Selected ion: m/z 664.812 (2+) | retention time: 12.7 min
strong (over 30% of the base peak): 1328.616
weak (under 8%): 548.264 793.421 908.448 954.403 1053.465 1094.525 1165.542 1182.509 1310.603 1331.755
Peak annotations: 793.421: y6; 908.448: y7 +D; 1165.542: y10 +AGE; 954.403: b8; 1053.465: b9 +V; 1182.509: b10 +E; 1328.616: p
Top hit: YAGEDFRDVEK
Chance of being right: 99%
Modifications: none
Formula: C58H85N15O21
Calculated monoisotopic mass: 1327.6044 Da
Bond coverage: 6 of 10

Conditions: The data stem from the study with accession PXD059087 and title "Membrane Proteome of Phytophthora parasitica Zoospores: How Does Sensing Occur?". Biological source: Phytophthora nicotianae. Conditions of this sample: material: zoospore flagella membrane fraction; time: zoospore stage; medium: V8 liquid medium, then 2% water agar for 7 days, zoospores released in water; extract: membrane-enriched (Mem-PER), SDS-PAGE gel band in-gel tryptic digest. Protease used: trypsin. Spectra from timsTOF Pro.